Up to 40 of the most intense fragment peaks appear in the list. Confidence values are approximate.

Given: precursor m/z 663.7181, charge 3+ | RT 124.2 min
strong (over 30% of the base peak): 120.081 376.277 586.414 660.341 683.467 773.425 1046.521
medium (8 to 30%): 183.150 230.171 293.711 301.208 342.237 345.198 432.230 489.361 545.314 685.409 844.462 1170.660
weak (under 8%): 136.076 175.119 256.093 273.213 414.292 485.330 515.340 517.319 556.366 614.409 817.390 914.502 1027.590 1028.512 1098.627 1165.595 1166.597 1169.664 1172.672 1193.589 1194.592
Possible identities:
1. [TMT6plex]-DSLDLASDFLPPIK[TMT6plex] [secure, 99%]
Modifications: a TMT 6/10/11-plex tag on the N-terminus and a TMT 6/10/11-plex tag on K14
Backbone bonds with an ion: 12 of 13
Organism: Mus musculus
Observed mass: 1988.132 Da
Order not shown by the fragments: S7-D8
Matched peaks: imm. F at 120.081, whole tag at 230.171, y3++ at 293.711, y4++ at 342.237, b1 at 345.198, y1 at 376.277, b2 at 432.230, y2 at 489.361, a3 at 517.319, b3 at 545.314, y3 at 586.414, b4 at 660.341, y4 at 683.467, b5 at 773.425, b6 at 844.462, b8-H2O at 1028.512, b8 at 1046.521, a9 at 1165.595, a9 13C at 1166.597, b9 at 1193.589, b9 13C at 1194.592

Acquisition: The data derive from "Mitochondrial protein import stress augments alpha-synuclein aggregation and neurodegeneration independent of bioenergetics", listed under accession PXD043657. Organism of origin: Mus musculus. Sample conditions: material: spinal cord, Triton X-100 insoluble fraction; extract: 0.5% Triton X-100 insoluble fraction. enzyme=trypsin. Recorded on Orbitrap Fusion Lumos.